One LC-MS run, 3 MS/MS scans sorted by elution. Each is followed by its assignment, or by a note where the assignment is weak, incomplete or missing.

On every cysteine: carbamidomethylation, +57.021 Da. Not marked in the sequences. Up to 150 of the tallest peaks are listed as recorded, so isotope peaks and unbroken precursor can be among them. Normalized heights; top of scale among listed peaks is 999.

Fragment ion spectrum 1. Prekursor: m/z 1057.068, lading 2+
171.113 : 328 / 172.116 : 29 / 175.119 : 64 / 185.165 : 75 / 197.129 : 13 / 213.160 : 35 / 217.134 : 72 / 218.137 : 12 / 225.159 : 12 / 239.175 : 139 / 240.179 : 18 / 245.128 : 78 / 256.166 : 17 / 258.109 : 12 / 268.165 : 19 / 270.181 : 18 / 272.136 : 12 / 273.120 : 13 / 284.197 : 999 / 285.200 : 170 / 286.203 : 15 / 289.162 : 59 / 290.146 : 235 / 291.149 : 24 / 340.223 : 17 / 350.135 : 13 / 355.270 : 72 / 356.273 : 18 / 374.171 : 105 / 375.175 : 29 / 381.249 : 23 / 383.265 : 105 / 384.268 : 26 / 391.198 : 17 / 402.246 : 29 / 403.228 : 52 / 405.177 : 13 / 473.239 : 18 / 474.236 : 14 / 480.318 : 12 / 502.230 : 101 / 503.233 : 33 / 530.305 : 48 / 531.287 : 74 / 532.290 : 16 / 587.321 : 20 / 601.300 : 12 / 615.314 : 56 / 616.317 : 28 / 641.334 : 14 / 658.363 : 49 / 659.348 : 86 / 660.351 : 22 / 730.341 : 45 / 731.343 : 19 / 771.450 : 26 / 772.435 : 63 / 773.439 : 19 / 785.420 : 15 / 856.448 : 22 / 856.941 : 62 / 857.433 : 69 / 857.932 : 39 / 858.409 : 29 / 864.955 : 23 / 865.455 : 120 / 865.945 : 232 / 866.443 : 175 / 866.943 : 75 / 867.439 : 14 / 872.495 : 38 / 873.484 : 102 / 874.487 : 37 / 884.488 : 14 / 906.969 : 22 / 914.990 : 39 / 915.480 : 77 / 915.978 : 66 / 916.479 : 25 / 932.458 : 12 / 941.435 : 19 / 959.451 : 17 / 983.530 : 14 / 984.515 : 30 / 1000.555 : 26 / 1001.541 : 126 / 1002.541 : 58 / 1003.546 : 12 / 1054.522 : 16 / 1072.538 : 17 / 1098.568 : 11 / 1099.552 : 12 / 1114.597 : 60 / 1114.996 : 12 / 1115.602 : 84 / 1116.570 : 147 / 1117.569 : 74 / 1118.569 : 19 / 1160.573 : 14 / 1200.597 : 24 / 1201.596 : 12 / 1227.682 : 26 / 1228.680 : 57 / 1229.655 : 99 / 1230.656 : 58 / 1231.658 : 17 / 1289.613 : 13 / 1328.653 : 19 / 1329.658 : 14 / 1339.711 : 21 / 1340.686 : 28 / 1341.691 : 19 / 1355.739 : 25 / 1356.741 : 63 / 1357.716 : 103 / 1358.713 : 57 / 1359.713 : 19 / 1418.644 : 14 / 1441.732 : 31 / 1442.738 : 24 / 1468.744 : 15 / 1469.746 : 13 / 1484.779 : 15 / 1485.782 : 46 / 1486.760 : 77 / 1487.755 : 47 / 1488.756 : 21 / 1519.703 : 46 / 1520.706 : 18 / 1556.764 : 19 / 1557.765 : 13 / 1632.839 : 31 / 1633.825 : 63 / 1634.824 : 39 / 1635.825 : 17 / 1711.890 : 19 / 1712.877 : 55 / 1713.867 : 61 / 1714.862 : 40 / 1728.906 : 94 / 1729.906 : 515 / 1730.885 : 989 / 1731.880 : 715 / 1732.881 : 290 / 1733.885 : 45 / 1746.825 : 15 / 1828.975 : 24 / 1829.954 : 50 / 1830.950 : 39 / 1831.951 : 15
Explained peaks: 171.113 [b2+], 172.116 [b2+ isotope], 175.119 [y1+], 185.165 [int. VI-CO], 197.129 [int. VP], 213.160 [int. VI], 217.134 [int. PF-CO], 218.137 [int. PF-CO isotope], 245.128 [int. PF], 258.109 [int. EQ], 272.136 [y2-H2O+], 273.120 [y2-NH3+], 284.197 [b3+], 285.200 [b3+ isotope], 286.203 [b3+ 2nd isotope], 290.146 [y2+], 291.149 [y2+ isotope], 355.270 [a4+], 356.273 [a4+ isotope], 374.171 [int. PFE], 375.175 [int. PFE isotope], 383.265 [b4+], 384.268 [b4+ isotope], 403.228 [y3+], 405.177 [int. FEQ], 473.239 [int. VPFE], 480.318 [b5+], 502.230 [int. PFEQ], 503.233 [int. PFEQ isotope], 531.287 [y4+], 532.290 [y4+ isotope], 615.314 [int. PFEQL], 616.317 [int. PFEQL isotope], 659.348 [y5+], 660.351 [y5+ isotope], 730.341 [int. PFEQLN[Deamidated]], 731.343 [int. PFEQLN[Deamidated] isotope], 772.435 [y6+], 773.439 [y6+ isotope], 856.448 [y7-NH3+], 856.941 [y14-H2O++], 865.945 [y14++], 866.443 [y14++ isotope], 866.943 [y14++ 2nd isotope], 867.439 [y14++ 3rd isotope], 873.484 [y7+], 874.487 [y7+ isotope], 884.488 [b8+], 906.969 [y15-NH3++], 915.480 [y15++], 915.978 [y15++ isotope], 916.479 [y15++ 2nd isotope], 983.530 [y8-H2O+], 984.515 [y8-NH3+], 1001.541 [y8+], 1002.541 [y8+ isotope], 1003.546 [y8+ 2nd isotope], 1098.568 [y9-H2O+], 1099.552 [y9-NH3+], 1116.570 [y9+], 1117.569 [y9+ isotope], 1118.569 [y9+ 2nd isotope], 1229.655 [y10+], 1230.656 [y10+ isotope], 1231.658 [y10+ 2nd isotope], 1339.711 [y11-H2O+], 1340.686 [y11-NH3+], 1341.691 [y11-NH3+ isotope], 1357.716 [y11+], 1358.713 [y11+ isotope], 1359.713 [y11+ 2nd isotope], 1468.744 [y12-H2O+], 1469.746 [y12-H2O+ isotope], 1486.760 [y12+], 1487.755 [y12+ isotope], 1488.756 [y12+ 2nd isotope], 1633.825 [y13+], 1634.824 [y13+ isotope], 1635.825 [y13+ 2nd isotope], 1712.877 [y14-H2O+], 1713.867 [y14-H2O+ isotope], 1714.862 [y14-H2O+ 2nd isotope], 1730.885 [y14+], 1731.880 [y14+ isotope], 1732.881 [y14+ 2nd isotope], 1733.885 [y14+ 3rd isotope], 1829.954 [y15+], 1830.950 [y15+ isotope], 1831.951 [y15+ 2nd isotope]
Suggested sequence: AVIVPFEQLN[Deamidated]QTLQQIN[Deamidated]R
Conf.: 70%
Also possible: AVIVPFEQLN[Deamidated]QTLQ[Deamidated]QINR, 20%; AVIVPFEQLN[Deamidated]QTLQQ[Deamidated]INR, 10%
Protein: Phycobilisome 32.1 kDa linker polypeptide, phycocyanin-associated, rod 1 (cpcC1, P73203)

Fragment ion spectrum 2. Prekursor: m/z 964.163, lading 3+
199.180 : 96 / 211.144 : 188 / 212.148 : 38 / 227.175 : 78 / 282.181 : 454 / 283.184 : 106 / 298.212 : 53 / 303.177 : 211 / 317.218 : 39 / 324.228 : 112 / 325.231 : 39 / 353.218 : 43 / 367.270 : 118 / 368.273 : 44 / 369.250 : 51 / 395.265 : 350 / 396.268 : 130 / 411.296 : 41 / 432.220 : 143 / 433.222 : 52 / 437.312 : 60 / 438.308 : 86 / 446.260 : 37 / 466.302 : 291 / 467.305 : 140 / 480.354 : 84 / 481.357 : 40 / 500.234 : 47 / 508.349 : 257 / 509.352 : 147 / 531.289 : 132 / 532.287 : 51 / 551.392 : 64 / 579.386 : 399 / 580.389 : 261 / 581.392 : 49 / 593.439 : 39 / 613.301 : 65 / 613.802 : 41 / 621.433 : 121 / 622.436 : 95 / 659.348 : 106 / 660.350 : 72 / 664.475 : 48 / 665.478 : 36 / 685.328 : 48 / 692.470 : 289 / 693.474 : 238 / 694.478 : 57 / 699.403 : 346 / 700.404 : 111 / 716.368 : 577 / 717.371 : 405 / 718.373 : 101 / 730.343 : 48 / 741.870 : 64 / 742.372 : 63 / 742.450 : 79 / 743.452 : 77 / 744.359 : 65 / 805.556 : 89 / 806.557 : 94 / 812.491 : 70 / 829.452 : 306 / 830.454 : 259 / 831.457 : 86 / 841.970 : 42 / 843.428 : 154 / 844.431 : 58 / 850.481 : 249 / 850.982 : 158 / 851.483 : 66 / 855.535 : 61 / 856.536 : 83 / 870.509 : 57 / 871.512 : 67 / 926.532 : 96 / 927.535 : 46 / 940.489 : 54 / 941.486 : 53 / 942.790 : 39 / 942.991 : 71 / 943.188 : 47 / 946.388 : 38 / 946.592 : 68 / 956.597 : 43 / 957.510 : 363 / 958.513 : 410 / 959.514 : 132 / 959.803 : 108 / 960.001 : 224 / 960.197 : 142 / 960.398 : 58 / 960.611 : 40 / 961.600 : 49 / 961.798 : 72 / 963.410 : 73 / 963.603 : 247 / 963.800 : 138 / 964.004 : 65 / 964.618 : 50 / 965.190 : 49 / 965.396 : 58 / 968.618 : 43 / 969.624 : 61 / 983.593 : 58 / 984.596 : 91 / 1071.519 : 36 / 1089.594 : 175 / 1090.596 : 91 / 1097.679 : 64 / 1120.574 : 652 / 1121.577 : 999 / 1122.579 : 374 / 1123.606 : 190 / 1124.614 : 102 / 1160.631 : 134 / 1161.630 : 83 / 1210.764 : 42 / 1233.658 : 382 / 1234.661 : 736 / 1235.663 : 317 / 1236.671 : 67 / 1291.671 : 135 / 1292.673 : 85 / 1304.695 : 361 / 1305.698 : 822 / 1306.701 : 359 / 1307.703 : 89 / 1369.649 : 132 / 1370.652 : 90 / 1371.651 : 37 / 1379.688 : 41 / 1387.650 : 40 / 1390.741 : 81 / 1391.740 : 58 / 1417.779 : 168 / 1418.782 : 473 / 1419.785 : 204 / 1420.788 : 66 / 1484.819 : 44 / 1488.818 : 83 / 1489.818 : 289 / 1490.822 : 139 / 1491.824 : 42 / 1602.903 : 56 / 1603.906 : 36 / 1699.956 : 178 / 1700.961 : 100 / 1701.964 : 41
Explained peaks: 317.218 [y3+], 446.260 [y4+], 500.234 [b5+], 699.403 [y7+], 700.404 [y7+ isotope], 730.343 [b7+], 812.491 [y8+], 843.428 [b8+], 844.431 [b8+ isotope], 926.532 [y9+], 927.535 [y9+ isotope], 940.489 [b9+], 941.486 [b9+ isotope], 1071.519 [b10+], 1089.594 [y10+], 1090.596 [y10+ isotope], 1160.631 [y11+], 1161.630 [y11+ isotope], 1291.671 [y12+], 1292.673 [y12+ isotope], 1369.649 [b14-H2O+], 1370.652 [b14-H2O+ isotope], 1371.651 [b14-H2O+ 2nd isotope], 1387.650 [b14+], 1390.741 [y13+], 1391.740 [y13+ isotope]
Suggested sequence: VN[Deamidated]GEVVMLPMTAGSIVMAYNLPGVEGLK
Conf.: 85%
Bonds covered: 15 of 27
Protein: Phosphate-binding protein (pstS, Q55199)

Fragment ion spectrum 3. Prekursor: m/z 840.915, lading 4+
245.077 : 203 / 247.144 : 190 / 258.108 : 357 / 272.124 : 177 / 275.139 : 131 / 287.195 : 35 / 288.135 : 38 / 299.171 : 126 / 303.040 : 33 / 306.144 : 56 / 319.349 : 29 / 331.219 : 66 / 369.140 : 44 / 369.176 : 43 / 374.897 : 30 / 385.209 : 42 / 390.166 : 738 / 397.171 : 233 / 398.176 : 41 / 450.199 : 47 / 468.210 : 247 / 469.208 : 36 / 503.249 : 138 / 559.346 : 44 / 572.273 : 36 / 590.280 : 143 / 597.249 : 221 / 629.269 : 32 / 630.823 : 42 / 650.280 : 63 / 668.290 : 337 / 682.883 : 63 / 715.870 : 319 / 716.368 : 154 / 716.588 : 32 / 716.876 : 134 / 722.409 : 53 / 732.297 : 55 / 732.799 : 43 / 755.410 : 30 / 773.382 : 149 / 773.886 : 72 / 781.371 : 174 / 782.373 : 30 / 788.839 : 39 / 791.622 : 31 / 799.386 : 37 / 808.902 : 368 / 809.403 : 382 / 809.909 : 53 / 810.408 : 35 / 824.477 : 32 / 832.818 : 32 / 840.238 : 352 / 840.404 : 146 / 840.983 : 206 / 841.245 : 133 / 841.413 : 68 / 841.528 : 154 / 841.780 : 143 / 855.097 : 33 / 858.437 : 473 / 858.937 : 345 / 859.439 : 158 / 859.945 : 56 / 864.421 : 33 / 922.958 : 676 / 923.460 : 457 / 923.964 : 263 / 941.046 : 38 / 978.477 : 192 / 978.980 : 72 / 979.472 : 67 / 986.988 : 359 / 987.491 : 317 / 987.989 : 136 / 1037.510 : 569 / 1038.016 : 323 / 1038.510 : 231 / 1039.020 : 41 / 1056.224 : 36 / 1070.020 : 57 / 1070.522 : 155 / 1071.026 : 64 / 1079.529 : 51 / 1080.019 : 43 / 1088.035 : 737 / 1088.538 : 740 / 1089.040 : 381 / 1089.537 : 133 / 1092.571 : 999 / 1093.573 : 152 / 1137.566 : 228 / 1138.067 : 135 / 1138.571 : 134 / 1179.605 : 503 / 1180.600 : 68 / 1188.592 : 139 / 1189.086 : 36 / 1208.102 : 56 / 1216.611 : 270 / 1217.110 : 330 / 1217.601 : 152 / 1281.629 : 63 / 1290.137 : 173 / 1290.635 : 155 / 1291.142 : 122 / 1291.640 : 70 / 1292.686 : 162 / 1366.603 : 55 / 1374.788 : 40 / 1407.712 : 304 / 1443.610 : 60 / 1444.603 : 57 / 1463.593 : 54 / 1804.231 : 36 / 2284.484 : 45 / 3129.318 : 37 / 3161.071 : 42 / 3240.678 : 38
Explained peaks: 258.108 [b3+], 1037.510 [b12-H2O+], 1038.510 [b12-H2O+ isotope], 1079.529 [y18-NH3++], 1088.035 [y18++], 1088.538 [y18++ isotope], 1089.040 [y18++ 2nd isotope], 1089.537 [y18++ 3rd isotope], 1290.137 [b25++], 1290.635 [b25++ isotope], 1291.142 [b25++ 2nd isotope], 1291.640 [b25++ 3rd isotope]
Suggested sequence: AGEGDLILAGGTESMSQTGFYLSHRARWGYK isolated at M+2
Conf.: 35%

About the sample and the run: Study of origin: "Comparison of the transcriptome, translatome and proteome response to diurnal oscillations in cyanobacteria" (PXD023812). The sample comes from Synechocystis sp. PCC 6803 substr. GT-I. Sample details: strain: PCC 6803 substrain GT-I; material: cells; medium: BG-11; setting: turbidostat photobioreactor, artificial day-night light regime, 7% CO2. The enzyme used for digestion was trypsin. Fragmentation: HCD; instrument: Q Exactive HF.